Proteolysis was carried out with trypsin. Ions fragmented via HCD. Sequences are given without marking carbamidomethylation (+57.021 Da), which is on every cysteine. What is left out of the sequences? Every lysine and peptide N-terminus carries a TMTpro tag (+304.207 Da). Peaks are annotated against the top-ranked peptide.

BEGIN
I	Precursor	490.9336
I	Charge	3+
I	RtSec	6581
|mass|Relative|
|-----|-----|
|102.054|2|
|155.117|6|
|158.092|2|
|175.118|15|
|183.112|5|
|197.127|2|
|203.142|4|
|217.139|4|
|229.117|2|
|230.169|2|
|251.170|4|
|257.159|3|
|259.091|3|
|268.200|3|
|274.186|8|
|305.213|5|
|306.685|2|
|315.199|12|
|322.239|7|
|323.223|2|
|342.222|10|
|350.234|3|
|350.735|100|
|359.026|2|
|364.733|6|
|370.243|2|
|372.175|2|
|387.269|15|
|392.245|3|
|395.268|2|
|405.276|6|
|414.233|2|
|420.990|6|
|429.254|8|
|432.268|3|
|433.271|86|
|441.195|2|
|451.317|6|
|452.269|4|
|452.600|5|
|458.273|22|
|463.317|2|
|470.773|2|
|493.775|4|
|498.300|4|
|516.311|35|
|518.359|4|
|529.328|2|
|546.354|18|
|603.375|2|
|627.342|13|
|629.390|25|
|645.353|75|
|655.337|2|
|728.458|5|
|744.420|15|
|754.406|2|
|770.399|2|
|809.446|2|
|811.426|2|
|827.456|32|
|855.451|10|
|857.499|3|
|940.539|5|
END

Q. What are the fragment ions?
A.
y1+ +R 175.118
y2+ +V 274.186
y3+ +L 387.269
y4+ +E 516.311
y5+ +E 645.353
y6+ +V 744.420
b1+ +Q 433.271
b2+ +I 546.354
y1-NH3+ 158.092
y2-NH3+ 257.159
y3-NH3+ 370.243
y4-H2O+ 498.300
y5-H2O+ 627.342
y7-H3PO4+ 827.456
y7-H3PO4++ 414.233
y8-H3PO4+ 940.539
y8-H3PO4++ 470.773
b2-NH3+ 529.328
b3-H3PO4+ 629.390
b4-H3PO4+ 728.458
b5-H3PO4+ 857.499
a1+ 405.276
a2+ 518.359
p-H3PO4+++ 458.273
internal VE 229.117
internal EE 259.091
internal EEL 372.175
imm. E 102.054
intact tag 305.213

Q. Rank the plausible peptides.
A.
1) QIT(ph)VEELVR, 99%

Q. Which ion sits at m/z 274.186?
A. Assignment for m/z 274.186: y2+, i.e. the last 2 residues (VR), charge 1+.